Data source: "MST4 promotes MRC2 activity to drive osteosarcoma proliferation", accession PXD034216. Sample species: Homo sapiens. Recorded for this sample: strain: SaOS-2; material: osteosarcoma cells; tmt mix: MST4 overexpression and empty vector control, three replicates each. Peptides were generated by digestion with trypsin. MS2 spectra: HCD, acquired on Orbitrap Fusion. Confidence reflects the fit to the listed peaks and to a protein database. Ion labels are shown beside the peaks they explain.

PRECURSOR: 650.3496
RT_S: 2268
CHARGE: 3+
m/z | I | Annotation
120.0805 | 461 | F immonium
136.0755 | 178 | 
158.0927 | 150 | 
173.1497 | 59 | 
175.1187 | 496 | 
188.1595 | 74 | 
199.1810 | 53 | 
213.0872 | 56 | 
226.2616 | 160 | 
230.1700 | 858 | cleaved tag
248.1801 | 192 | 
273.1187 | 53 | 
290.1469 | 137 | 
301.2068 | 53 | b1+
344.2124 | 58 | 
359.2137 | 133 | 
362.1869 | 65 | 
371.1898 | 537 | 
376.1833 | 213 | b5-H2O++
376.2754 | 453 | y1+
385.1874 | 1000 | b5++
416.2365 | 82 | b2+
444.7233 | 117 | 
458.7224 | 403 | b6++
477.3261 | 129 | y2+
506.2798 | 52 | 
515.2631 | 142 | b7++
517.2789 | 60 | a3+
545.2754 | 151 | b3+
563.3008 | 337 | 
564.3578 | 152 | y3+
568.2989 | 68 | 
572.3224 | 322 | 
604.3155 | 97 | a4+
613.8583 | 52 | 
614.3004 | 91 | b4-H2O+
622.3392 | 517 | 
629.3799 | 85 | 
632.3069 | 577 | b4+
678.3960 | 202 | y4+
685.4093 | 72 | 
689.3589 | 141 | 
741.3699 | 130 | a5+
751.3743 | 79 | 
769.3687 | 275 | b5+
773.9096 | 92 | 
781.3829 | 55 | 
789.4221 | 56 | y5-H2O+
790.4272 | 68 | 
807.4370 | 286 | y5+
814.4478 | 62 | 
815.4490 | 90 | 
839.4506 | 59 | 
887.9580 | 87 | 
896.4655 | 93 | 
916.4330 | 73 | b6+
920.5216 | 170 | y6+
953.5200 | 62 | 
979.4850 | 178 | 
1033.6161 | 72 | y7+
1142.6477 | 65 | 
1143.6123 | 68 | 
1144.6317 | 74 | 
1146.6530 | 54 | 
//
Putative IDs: {"[TMT6plex]-ADESHFLIENSTK[TMT6plex]": "99%"}
Mods: a TMT 6/10/11-plex tag on the N-terminus and a TMT 6/10/11-plex tag on K13
Formula: C80[13C]8H139N19[15N]2O28
Monoisotopic mass: 1948.0308 Da
Precursor mass error: -1.9 ppm
Intensity explained: 54%
Backbone bonds with an ion: 12 of 12
Source protein: DNA topoisomerase 2-binding protein 1 (TOPBP1, Q92547)
Position in protein: 731-743
Observed mass: 1948.027 Da
Order taken from the database: none